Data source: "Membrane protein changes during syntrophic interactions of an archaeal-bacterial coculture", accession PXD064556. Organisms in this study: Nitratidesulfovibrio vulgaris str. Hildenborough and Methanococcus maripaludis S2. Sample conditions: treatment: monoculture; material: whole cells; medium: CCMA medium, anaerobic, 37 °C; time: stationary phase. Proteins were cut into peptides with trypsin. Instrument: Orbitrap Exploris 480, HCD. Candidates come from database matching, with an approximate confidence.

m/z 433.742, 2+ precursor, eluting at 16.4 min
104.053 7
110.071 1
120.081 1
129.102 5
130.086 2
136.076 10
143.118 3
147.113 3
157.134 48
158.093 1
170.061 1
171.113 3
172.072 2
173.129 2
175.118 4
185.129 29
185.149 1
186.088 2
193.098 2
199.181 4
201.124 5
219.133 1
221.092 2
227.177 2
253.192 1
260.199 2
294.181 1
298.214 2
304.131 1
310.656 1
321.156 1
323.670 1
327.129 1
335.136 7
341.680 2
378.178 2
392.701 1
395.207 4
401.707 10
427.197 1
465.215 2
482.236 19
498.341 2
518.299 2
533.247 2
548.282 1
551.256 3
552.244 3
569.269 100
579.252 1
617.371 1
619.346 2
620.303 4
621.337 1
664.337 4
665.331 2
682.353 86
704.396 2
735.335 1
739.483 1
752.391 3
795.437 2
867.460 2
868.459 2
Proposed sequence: ALISSGYR
Assignment confidence: confident, 99%
Mods: none; Calculated mass: 865.4658 Da; Share of listed intensity explained: 79%; Backbone bonds with an ion: 6 of 7; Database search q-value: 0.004; From protein: 2-hydroxyglutaryl-CoA dehydratase (Component A) related protein (MMP0608, Q6LZL6); Location: 400-407; Order taken from the database: G6-Y7
What each peak is: 136.076 -> imm. Y | 157.134 -> a2 | 158.093 -> y1-NH3 | 173.129 -> internal IS-CO | 175.118 -> y1 | 185.129 -> b2 | 193.098 -> internal GY-CO | 199.181 -> internal LI-CO | 201.124 -> internal IS | 221.092 -> internal GY | 227.177 -> internal LI | 298.214 -> b3 | 321.156 -> y2-NH3 | 341.680 -> y6++ | 378.178 -> y3-NH3 | 395.207 -> y3 | 465.215 -> y4-NH3 | 482.236 -> y4 | 551.256 -> y5-H2O | 552.244 -> y5-NH3 | 569.269 -> y5 | 664.337 -> y6-H2O | 665.331 -> y6-NH3 | 682.353 -> y6 | 795.437 -> y7